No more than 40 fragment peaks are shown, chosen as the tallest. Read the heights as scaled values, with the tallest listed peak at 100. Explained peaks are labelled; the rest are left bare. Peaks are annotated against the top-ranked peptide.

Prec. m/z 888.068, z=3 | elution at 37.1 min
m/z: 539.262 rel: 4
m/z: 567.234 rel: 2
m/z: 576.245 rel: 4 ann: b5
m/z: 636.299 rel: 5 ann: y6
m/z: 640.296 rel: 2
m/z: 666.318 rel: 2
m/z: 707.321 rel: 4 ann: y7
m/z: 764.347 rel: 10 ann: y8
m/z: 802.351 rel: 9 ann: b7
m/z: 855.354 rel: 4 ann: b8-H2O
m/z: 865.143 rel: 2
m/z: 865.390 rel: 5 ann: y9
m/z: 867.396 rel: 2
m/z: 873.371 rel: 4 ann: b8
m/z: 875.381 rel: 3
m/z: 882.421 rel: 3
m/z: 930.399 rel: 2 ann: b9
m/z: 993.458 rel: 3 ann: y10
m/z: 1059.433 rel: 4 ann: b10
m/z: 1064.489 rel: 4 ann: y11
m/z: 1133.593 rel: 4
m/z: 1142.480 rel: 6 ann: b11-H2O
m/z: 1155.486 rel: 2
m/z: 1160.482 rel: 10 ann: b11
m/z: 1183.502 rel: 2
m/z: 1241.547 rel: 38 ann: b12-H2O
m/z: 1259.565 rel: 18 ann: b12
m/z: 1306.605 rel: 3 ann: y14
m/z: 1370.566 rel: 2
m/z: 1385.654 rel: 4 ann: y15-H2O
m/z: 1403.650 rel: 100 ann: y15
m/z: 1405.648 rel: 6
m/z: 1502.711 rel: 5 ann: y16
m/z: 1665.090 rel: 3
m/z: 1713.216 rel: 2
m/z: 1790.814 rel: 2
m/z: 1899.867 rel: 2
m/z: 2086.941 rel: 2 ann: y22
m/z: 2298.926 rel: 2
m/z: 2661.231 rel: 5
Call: M(+15.99)QVSNPEAGETVPGGQAQTGASTESGR
Confidence in the match: 99%
Chemical formula: C105H172N34O45S
Calculated monoisotopic mass: 2661.1937 Da
Share of listed intensity explained: 82%
Cleavages seen: 14 of 26
From protein: Cornulin (CRNN, Q9UBG3)
Protein positions: 388-414
Taxon: Homo sapiens
Termini: one end was not made by the enzyme

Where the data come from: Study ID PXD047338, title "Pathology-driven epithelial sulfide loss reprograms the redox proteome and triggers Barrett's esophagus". Species sampled: Homo sapiens. The sample: material: esophageal biopsy. The proteins had been digested by trypsin. Measured on timsTOF Pro 2.